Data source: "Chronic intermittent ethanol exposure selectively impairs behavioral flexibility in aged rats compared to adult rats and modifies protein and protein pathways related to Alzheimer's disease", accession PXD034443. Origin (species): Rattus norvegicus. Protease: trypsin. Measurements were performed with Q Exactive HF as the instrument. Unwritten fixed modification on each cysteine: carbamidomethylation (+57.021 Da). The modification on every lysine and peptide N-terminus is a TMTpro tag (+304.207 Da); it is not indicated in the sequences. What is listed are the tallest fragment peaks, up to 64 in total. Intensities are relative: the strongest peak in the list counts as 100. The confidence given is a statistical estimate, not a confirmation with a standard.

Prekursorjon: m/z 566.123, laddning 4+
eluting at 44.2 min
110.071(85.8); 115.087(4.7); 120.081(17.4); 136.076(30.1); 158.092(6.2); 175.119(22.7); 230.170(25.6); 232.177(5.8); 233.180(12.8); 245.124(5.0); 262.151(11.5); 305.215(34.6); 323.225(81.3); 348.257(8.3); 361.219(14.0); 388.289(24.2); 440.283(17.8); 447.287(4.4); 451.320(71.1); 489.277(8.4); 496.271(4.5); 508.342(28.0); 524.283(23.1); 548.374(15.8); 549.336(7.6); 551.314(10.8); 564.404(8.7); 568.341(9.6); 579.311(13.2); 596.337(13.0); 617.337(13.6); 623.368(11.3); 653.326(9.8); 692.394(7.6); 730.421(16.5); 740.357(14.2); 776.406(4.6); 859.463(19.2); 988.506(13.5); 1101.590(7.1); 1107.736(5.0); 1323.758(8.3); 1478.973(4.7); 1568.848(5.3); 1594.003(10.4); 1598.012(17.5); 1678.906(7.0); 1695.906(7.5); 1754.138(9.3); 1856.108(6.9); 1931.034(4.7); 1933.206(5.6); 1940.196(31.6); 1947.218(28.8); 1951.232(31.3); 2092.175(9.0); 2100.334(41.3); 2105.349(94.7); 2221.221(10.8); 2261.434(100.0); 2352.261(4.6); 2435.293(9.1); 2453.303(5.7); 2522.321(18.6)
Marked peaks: 451.320 y1 +K, 508.342 y2 +G, 623.368 y3 +D, 1107.736 b5, 1754.138 b8 +VKD, 305.215 whole tag
Candidate: KGVITVKDGK
Confidence: probable
Also possible: n/a
Modifications: only the fixed ones | Chemical formula: C78[13C]28H185N17[15N]8O26 | Explained intensity: 13% | Measured neutral mass: 2260.463 Da | Order taken from the database: K1-T5, V6-K7